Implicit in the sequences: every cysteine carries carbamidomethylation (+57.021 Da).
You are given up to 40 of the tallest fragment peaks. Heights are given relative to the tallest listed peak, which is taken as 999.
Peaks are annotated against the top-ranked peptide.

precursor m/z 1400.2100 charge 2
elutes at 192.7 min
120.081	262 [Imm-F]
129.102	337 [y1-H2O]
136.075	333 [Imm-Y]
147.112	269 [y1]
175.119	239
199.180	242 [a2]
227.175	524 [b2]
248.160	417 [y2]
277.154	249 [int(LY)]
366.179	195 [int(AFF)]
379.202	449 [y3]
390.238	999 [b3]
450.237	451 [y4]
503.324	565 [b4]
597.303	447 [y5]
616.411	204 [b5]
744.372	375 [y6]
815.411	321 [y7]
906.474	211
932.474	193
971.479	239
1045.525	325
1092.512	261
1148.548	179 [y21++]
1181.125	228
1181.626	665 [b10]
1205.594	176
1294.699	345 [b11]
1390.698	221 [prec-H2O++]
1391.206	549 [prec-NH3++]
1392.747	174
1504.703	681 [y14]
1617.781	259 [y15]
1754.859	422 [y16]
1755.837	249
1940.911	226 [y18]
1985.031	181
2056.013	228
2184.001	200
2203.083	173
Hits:
- ILYLINQGEHLGTTEATEAFFAMTK with an M+1 precursor	probable
Modified residues: none
Formula: C127H196N30O39S
Monoisotopic mass: 2797.3997 Da
Share of listed intensity explained: 77%
Backbone bonds with an ion: 15 of 24
Protein match: Coatomer subunit gamma-1 (COPG1, Q9Y678)
Residues: 51-75
Species: Homo sapiens
Order not fixed by the main ion series: N6-Q7, G8-E9, G12-E18

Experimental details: Source species: Homo sapiens. Sample details: run type: fraction series; strain: HEK293; material: cells; dose: 250 µg peptide; fraction: 03. Proteolysis was carried out with trypsin. The experiment used HCD for fragmentation.